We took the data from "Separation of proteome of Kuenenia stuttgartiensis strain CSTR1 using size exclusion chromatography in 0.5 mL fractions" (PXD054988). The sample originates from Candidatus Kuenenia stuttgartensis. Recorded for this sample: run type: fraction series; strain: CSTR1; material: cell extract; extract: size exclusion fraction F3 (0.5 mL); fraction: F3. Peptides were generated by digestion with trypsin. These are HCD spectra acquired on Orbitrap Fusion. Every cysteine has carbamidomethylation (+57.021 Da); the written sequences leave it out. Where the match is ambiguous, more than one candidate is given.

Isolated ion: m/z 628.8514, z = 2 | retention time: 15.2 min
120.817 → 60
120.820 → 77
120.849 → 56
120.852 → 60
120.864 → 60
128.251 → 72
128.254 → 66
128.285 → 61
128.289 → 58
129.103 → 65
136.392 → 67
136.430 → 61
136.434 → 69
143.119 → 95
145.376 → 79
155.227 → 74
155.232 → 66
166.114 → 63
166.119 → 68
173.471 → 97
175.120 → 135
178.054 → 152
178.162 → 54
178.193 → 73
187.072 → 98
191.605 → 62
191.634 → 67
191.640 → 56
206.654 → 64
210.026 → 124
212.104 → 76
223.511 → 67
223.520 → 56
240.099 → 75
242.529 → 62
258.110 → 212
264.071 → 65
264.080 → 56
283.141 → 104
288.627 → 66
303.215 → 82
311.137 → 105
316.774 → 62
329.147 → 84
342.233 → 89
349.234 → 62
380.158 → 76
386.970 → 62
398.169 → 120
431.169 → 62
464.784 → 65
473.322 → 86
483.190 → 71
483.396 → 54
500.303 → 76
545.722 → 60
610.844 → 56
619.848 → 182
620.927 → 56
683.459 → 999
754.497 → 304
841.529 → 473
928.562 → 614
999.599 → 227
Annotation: 683.459 y6, 928.562 y9, 841.529 y8, 754.497 y7, 999.599 y10, 258.110 b3, 619.848 parent-H2O^2, 175.120 y1, 398.169 b5-H2O, 311.137 b4-H2O, 187.072 b2, 342.233 y6^2, 473.322 y4, 329.147 b4, 303.215 y2, 500.303 y10^2, 240.099 b3-H2O, 464.784 y9^2
Top hit: EGAASSAPIAVKR
Assignment confidence: confident, 99%
Mods: none
Backbone bonds with an ion: 9 of 12
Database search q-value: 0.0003
Order taken from the database: E1-G2, P8-I9, A10-V11